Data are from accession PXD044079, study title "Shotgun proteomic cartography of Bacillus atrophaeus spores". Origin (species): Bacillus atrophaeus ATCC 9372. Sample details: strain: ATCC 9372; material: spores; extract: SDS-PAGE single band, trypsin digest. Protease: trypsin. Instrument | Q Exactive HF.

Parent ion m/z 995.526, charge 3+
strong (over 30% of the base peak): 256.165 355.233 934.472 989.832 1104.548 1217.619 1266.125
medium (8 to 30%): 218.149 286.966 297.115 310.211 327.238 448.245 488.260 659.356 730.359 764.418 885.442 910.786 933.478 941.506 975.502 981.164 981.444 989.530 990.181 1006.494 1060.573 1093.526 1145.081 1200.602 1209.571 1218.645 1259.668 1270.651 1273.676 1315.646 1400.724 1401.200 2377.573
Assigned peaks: y2 = 218.149, b3 = 256.165, internal PLV = 310.211, a4 = 327.238, b4 = 355.233, y4 = 448.245, y8 = 933.478, parent-H2O 3+ = 989.530, parent-NH3 3+ = 989.832, y10 = 1104.548, y11-NH3 = 1200.602, y11 = 1217.619, y22 2+ = 1266.125, y23 2+ = 1315.646, y25 2+ = 1400.724
Best candidate: ALAVVNEYLGKDYPLVINGEKVETEAK and a sodium ion in place of a proton (+21.982 Da), position not fixed by the fragments (40%)
Neutral mass: 2983.556 Da